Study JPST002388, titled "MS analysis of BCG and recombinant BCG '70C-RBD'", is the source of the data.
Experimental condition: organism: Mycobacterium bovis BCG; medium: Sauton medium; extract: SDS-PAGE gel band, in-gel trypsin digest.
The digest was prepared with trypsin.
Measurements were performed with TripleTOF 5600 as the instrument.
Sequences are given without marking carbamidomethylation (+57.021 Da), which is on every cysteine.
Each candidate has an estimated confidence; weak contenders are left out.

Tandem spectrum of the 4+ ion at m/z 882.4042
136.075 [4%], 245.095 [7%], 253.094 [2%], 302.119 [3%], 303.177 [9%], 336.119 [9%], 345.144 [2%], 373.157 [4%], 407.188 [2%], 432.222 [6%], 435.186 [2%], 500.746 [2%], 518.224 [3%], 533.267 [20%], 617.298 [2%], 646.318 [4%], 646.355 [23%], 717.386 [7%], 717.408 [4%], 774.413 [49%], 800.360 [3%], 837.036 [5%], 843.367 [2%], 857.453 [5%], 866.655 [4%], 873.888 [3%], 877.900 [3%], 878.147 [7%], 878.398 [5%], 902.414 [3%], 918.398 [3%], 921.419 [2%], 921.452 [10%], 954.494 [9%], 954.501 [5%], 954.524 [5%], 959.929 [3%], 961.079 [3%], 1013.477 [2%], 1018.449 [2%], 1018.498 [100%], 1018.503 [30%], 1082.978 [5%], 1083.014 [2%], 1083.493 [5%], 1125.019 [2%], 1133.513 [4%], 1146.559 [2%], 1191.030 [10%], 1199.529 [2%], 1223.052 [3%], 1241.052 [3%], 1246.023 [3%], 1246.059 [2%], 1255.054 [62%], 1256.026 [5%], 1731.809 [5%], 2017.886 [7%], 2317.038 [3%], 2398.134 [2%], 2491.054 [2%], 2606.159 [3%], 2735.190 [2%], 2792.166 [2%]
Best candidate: YGDVTVLDHM[Oxidation]AYDGLHDVFTDQPM[Oxidation]GALTEQR (confident, 99%)
Modifications: oxidation on M10 and oxidation on M24 | Precursor mass error: +1.7 ppm | Intensity explained: 80% | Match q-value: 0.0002 | Order not fixed by the main ion series: Y1-D3, T5-H9, M10-H16, Q30-R31
Ions assigned:
136.075,imm Y
245.095,internal PM[Oxidation]
253.094,internal DH
302.119,internal PM[Oxidation]G
303.177,y2
336.119,b3
345.144,internal TDQ
373.157,internal QPM[Oxidation]
432.222,y3
435.186,b4
500.746,b9^2
518.224,b5-18
533.267,y4
617.298,b6-18
646.355,y5
717.386,y6
774.413,y7
837.036,b22^3
857.453,y8-64
877.900,p-18^4
878.147,p-17^4
878.398,p-17^4 13C
902.414,b16^2
918.398,b24^3
921.452,y8
954.501,y9-64
959.929,b17^2
961.079,b26^3
1018.498,y9
1082.978,b19^2
1133.513,b20^2
1146.559,y10
1191.030,b21^2
1246.059,b22-18^2
1255.054,b22^2
2017.886,b18
2317.038,b21-64
2491.054,b22-18
2606.159,b23
2735.190,b24-18
2792.166,b25-18